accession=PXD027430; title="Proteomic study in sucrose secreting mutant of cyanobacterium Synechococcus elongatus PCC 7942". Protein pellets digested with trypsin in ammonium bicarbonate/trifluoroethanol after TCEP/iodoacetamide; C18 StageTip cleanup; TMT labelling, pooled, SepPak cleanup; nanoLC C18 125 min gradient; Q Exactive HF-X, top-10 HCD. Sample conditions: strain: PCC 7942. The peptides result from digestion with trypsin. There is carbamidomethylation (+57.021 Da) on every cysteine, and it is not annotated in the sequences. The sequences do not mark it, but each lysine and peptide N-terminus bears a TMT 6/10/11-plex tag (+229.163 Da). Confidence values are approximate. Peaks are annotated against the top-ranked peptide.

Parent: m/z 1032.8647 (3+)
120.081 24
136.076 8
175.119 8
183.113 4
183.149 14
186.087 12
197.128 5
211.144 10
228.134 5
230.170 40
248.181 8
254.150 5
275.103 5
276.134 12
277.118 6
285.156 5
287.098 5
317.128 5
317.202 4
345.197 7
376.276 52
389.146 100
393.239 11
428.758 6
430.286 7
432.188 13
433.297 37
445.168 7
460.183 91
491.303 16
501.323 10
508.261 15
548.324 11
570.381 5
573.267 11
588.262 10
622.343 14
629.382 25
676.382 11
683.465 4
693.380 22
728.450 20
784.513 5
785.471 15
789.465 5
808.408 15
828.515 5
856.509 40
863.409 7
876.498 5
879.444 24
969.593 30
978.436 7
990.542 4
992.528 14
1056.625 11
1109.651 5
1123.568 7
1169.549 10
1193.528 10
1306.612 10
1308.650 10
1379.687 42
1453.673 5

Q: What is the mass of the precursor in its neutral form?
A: By the relation M = (m/z − 1.00728) × 3, M is 3095.572 Da.

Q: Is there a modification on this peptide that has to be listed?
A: Modifications to report: none.

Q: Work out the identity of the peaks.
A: 376.276 (y1), 491.303 (y2), 622.343 (y3), 693.380 (y4), 808.408 (y5), 879.444 (y6), 992.528 (y7), 1123.568 (y8), 1308.650 (y10), 317.202 (b1), 430.286 (b2), 501.323 (b3), 629.382 (b4), 728.450 (b5), 785.471 (b6), 856.509 (b7), 969.593 (b8), 1056.625 (b9), 1109.651 (b10-H2O), 828.515 (a7), 228.134 (internal-VGA), 285.156 (internal-QVG), 287.098 (internal-GND), 317.128 (internal-GQM), 120.081 (imm F), 230.170 (whole tag)

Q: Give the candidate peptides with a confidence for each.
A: SIAQVGAISAGNDFEVGQMIADAMDK
Confidence: very strong, 99%
Runners-up: none

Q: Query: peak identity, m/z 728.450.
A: Ion b5 is the peak at m/z 728.450: the first 5 residues (SIAQV), charge 1+.

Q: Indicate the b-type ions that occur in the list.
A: b1, b2, b3, b4, b5, b6, b7, b8 and b9.